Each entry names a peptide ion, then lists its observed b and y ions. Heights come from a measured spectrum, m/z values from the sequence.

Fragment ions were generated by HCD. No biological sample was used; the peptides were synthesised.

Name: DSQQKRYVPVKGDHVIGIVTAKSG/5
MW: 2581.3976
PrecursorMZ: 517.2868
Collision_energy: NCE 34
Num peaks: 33
163.0713 109 y2
203.0663 82 b2
232.1292 137 y5++
281.6634 113 y6++
291.1663 535 y3
331.1248 17 b3
362.2034 420 y4
368.1928 15 b9+++
372.1934 72 b6++
453.7250 54 b7++
463.2511 999 y5
501.2634 34 b13+++
503.2592 551 b8++
526.6385 21 y16+++
546.9498 873 b14+++
551.7856 65 b9++
562.3195 306 y6
579.9725 639 b15+++
601.3198 58 b10++
617.6672 138 b16+++
627.3461 185 y13++
636.6744 483 b17+++
665.3673 107 b11++
674.3691 123 b18+++
675.4036 85 y7
707.3919 44 b19+++
732.4250 108 y8
751.3915 51 b13++
789.4541 25 y16++
819.9210 154 b14++
869.4552 122 b15++
954.5079 121 b17++
1005.5112 78 b8

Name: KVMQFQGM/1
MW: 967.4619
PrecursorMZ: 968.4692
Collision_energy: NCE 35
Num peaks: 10
150.0583 500 y1
207.0798 136 y2
228.1707 502 b2
335.1384 780 y3
482.2068 654 y4
487.2697 826 b4
610.2654 235 y5
634.3381 999 b5
741.3058 176 y6
762.3967 698 b6

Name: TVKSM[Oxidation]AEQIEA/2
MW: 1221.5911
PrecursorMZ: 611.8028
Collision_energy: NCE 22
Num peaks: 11
201.1234 170 b2
219.0975 270 y2
332.1816 119 y3
446.2157 329 b8++
502.7577 402 b9++
567.2790 999 b10++
763.3655 169 b7
891.4241 480 b8
894.3873 82 y8
1004.5081 659 b9
1022.4823 141 y9

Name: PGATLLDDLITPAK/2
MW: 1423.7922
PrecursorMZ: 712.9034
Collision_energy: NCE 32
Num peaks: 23
147.1128 211 y1
155.0815 384 b2
218.1499 116 y2
226.1186 473 b3
315.2027 999 y3
327.1663 320 b4
416.2504 502 y4
440.2504 230 b5
529.3344 76 y5
553.3344 119 b6
642.4185 128 y6
668.3614 124 b7
757.4454 126 y7
783.3883 153 b8
872.4724 392 y8
896.4724 150 b9
985.5565 510 y9
1009.5565 94 b10
1098.6405 283 y10
1110.6041 74 b11
1199.6882 187 y11
1270.7253 102 y12
1327.7467 305 y13

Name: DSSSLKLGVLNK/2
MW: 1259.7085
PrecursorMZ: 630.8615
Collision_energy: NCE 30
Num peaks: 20
147.1128 999 y1
203.0663 292 b2
261.1557 910 y2
374.2398 403 y3
377.1303 164 b4
486.3160 204 y9++
490.2144 148 b5
529.8320 563 y10++
530.3297 711 y5
573.3481 579 y11++
643.4138 688 y6
731.3934 393 b7
771.5087 550 y7
788.4149 224 b8
884.5928 225 y8
887.4833 390 b9
971.6248 145 y9
1000.5673 358 b10
1058.6569 202 y10
1114.6102 197 b11

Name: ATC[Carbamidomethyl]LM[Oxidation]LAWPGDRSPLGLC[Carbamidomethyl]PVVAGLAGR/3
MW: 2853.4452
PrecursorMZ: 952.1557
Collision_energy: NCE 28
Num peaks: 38
173.0921 4 b2
175.1190 46 y1
232.1404 9 y2
303.1775 12 y3
333.1227 39 b3
420.2585 31 y9++
446.2068 41 b4
473.2831 32 y5
500.2738 39 y10++
544.3202 42 y6
593.2422 54 b5
643.3886 43 y7
690.3950 19 y14++
706.3262 51 b6
742.4570 16 y8
777.3633 88 b7
811.9616 87 y16++
839.5098 205 y9
869.4750 9 y17++
897.9858 38 y18++
928.4633 14 b17++
946.5122 999 y19++
963.4427 77 b8
999.5404 85 y10
1008.4786 12 b18++
1039.5519 424 y20++
1075.0704 312 y21++
1112.6245 17 y11
1131.6124 166 y22++
1169.6460 32 y12
1205.1301 105 y23++
1232.5438 9 b11
1261.6721 40 y24++
1341.6875 13 y25++
1379.7827 15 y14
1475.6770 13 b13
1685.8138 11 b15
1855.9193 8 b17

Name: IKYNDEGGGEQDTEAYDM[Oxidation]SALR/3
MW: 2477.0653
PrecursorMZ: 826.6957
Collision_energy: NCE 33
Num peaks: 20
175.1190 278 y1
242.1863 173 b2
288.2030 145 y2
359.2401 158 y3
436.2025 133 y7++
446.2722 299 y4
593.3076 373 y5
634.3195 139 b5
704.3047 94 b13++
708.3345 790 y6
763.3621 176 b6
871.3978 914 y7
934.4265 150 b9
942.4349 999 y8
1063.4691 480 b10
1071.4775 382 y9
1172.5253 220 y10
1191.5277 97 b11
1287.5521 141 y11
1306.5546 112 b12

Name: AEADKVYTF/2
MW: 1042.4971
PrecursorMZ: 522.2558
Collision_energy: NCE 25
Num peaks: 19
166.0863 425 y1
201.0870 712 b2
267.1339 286 y2
272.1241 68 b3
387.1510 27 b4
389.1925 8 b7++
422.2160 17 y7++
430.1973 35 y3
439.7163 40 b8++
486.7373 20 y8++
515.2460 33 b5
529.2657 12 y4
614.3144 96 b6
657.3607 43 y5
772.3876 172 y6
777.3777 253 b7
843.4247 999 y7
878.4254 269 b8
972.4673 34 y8

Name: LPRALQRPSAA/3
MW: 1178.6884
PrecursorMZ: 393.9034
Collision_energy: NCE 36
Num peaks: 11
161.0921 47 y2
345.1768 80 y4
367.2452 43 b3
418.2667 66 b7++
438.2823 71 b4
485.2831 78 y9++
510.3091 155 b9++
533.8094 999 y10++
629.3365 65 y6
742.4206 63 y7
813.4577 181 y8